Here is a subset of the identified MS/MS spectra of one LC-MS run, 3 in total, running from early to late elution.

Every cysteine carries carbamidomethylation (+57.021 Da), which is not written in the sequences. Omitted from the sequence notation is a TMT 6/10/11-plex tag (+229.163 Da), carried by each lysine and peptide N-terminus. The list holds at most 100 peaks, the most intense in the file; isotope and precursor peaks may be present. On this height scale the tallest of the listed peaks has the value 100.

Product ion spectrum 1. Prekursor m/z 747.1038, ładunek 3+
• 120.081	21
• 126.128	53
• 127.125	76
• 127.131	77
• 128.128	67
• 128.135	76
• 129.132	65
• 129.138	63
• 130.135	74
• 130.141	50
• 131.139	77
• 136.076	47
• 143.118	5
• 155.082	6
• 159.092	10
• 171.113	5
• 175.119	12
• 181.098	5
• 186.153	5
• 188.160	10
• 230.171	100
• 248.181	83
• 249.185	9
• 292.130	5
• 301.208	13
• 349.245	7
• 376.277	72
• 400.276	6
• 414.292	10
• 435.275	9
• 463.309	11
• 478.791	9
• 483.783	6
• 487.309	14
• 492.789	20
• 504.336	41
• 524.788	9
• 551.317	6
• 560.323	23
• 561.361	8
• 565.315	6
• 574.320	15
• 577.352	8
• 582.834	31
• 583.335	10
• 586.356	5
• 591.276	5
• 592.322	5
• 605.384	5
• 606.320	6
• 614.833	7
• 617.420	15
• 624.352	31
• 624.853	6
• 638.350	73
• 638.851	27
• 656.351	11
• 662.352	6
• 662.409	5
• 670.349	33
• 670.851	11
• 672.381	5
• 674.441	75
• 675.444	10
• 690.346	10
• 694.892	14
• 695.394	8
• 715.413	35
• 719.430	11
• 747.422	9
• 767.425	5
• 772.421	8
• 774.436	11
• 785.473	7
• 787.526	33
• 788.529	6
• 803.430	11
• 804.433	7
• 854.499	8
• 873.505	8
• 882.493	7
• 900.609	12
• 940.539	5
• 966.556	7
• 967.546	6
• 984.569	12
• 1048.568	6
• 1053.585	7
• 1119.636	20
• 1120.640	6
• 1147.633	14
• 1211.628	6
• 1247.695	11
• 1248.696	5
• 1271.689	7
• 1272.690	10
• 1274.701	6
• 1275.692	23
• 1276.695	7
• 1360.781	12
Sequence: M[Oxidation]RVESLSYQLLGLQK (0.99)
Modified residues: oxidation on M1; Molecular formula: C94[13C]8H173N23[15N]2O28S; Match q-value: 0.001; Species: Mus musculus
Assigned peaks: 126.128 -> reporter ion; 127.125 -> reporter ion; 127.131 -> reporter ion; 128.128 -> reporter ion; 128.135 -> reporter ion; 129.132 -> reporter ion; 129.138 -> reporter ion; 130.135 -> reporter ion; 130.141 -> reporter ion; 131.139 -> reporter ion; 136.076 -> imm Y; 230.171 -> cleaved tag; 376.277 -> y1; 487.309 -> y2-NH3; 504.336 -> y2; 524.788 -> b7(2+); 606.320 -> b8(2+); 617.420 -> y3; 670.349 -> b9(2+); 670.851 -> b9(2+)+i; 674.441 -> y4; 675.444 -> y4+i; 787.526 -> y5; 788.529 -> y5+i; 803.430 -> b12-NH3(2+); 900.609 -> y6; 984.569 -> b7-CH4SO; 1048.568 -> b7; 1147.633 -> b8-CH4SO; 1211.628 -> b8; 1275.692 -> b9-CH4SO; 1276.695 -> b9-CH4SO+i

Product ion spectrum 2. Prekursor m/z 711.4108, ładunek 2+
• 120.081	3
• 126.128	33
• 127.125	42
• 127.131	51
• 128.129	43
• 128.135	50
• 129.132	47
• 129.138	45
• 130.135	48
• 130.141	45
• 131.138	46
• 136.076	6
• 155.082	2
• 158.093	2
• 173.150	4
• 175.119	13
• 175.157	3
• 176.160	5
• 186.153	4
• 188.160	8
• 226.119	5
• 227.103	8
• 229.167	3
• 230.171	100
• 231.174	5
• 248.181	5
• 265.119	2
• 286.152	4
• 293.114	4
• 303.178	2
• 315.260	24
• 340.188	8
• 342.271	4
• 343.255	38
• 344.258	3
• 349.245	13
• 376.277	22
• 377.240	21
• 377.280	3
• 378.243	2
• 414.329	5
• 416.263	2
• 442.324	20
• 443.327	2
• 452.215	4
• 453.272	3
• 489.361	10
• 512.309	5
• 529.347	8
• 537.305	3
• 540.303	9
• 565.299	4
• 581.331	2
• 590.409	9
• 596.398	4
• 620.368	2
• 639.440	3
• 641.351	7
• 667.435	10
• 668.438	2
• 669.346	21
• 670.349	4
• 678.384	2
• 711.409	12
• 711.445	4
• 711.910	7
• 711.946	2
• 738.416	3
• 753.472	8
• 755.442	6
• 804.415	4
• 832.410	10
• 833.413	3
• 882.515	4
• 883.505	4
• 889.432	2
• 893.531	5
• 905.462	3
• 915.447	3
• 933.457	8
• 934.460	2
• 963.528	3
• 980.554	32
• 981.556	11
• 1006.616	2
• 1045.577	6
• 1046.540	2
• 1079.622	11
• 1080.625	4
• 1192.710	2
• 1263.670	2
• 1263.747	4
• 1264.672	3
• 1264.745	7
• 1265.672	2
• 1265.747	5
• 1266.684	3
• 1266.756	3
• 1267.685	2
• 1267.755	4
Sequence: FYEYTLK (0.99)
Modified residues: only the fixed ones; Molecular formula: C64[13C]8H106N10[15N]2O17; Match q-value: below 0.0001; Species: Mus musculus
Assigned peaks: 120.081 -> imm F; 126.128 -> reporter ion; 127.125 -> reporter ion; 127.131 -> reporter ion; 128.129 -> reporter ion; 128.135 -> reporter ion; 129.132 -> reporter ion; 129.138 -> reporter ion; 130.135 -> reporter ion; 130.141 -> reporter ion; 131.138 -> reporter ion; 136.076 -> imm Y; 230.171 -> cleaved tag; 231.174 -> cleaved tag+i; 349.245 -> a1; 376.277 -> y1; 377.240 -> b1; 377.280 -> y1+i; 378.243 -> b1+i; 489.361 -> y2; 512.309 -> a2; 540.303 -> b2; 590.409 -> y3; 641.351 -> a3; 669.346 -> b3; 670.349 -> b3+i; 711.409 -> prec(2+); 711.910 -> prec(2+)+i; 753.472 -> y4; 804.415 -> a4; 832.410 -> b4; 833.413 -> b4+i; 882.515 -> y5; 905.462 -> a5; 915.447 -> b5-H2O; 933.457 -> b5; 934.460 -> b5+i; 1045.577 -> y6; 1046.540 -> b6
Likely interfering peptide: IVPGAPELLQR/2 at m/z 711.44, with 175.119 -> y1; 303.178 -> y2; 416.263 -> y3; 442.324 -> b2; 529.347 -> y4; 596.398 -> b4; 667.435 -> b5; 755.442 -> y6; 883.505 -> y8; 893.531 -> b7; 980.554 -> y9; 1006.616 -> b8; 1079.622 -> y10

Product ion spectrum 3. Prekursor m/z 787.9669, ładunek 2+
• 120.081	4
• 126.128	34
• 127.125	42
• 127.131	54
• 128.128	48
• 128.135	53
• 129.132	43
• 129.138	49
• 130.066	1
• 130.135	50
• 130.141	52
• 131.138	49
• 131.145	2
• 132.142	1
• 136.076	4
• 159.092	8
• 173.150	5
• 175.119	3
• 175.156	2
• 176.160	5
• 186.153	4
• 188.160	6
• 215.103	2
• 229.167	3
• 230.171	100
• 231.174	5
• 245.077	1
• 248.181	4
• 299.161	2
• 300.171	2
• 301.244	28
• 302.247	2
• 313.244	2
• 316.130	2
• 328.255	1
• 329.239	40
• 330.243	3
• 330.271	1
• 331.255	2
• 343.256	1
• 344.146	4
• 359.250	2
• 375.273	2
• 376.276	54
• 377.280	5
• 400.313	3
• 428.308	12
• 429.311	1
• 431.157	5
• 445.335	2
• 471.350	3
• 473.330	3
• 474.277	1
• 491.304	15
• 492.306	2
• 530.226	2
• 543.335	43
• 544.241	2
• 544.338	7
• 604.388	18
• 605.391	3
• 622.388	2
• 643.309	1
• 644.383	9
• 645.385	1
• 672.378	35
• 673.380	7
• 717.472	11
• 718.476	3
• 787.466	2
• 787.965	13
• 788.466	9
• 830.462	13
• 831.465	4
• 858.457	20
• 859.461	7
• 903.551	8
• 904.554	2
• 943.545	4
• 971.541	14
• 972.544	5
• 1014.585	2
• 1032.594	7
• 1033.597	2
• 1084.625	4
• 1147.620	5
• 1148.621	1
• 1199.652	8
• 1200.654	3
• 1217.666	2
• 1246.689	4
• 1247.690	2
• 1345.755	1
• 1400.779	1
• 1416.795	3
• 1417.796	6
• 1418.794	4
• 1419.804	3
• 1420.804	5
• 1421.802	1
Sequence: VVDEWLLDK (0.99)
Modified residues: only the fixed ones; Molecular formula: C68[13C]8H121N13[15N]2O20; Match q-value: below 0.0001
Assigned peaks: 126.128 -> reporter ion; 127.125 -> reporter ion; 127.131 -> reporter ion; 128.128 -> reporter ion; 128.135 -> reporter ion; 129.132 -> reporter ion; 129.138 -> reporter ion; 130.135 -> reporter ion; 130.141 -> reporter ion; 131.138 -> reporter ion; 131.145 -> reporter ion; 132.142 -> reporter ion+i; 159.092 -> imm W; 215.103 -> int VD; 230.171 -> cleaved tag; 231.174 -> cleaved tag+i; 245.077 -> int DE; 300.171 -> int WL; 301.244 -> a1; 302.247 -> a1+i; 316.130 -> int EW; 329.239 -> b1; 330.243 -> b1+i; 344.146 -> int VDE; 359.250 -> y1-NH3; 376.276 -> y1; 377.280 -> y1+i; 400.313 -> a2; 428.308 -> b2; 429.311 -> b2+i; 431.157 -> int DEW; 474.277 -> y2-NH3; 491.304 -> y2; 492.306 -> y2+i; 530.226 -> int VDEW; 543.335 -> b3; 544.241 -> int DEWL; 544.338 -> b3+i; 604.388 -> y3; 605.391 -> y3+i; 644.383 -> a4; 645.385 -> a4+i; 672.378 -> b4; 673.380 -> b4+i; 717.472 -> y4; 718.476 -> y4+i; 787.965 -> prec(2+); 788.466 -> prec(2+)+i; 830.462 -> a5; 831.465 -> a5+i; 858.457 -> b5; 859.461 -> b5+i; 903.551 -> y5; 904.554 -> y5+i; 943.545 -> a6; 971.541 -> b6; 972.544 -> b6+i; 1014.585 -> y6-H2O; 1032.594 -> y6; 1033.597 -> y6+i; 1084.625 -> b7; 1147.620 -> y7; 1148.621 -> y7+i; 1199.652 -> b8; 1200.654 -> b8+i; 1246.689 -> y8; 1247.690 -> y8+i

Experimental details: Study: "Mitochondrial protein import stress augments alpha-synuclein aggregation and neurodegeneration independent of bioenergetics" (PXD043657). The sample comes from Mus musculus. Conditions of this sample: material: spinal cord, Triton X-100 insoluble fraction; extract: 0.5% Triton X-100 insoluble fraction. Digest: trypsin. The instrument was Orbitrap Fusion Lumos.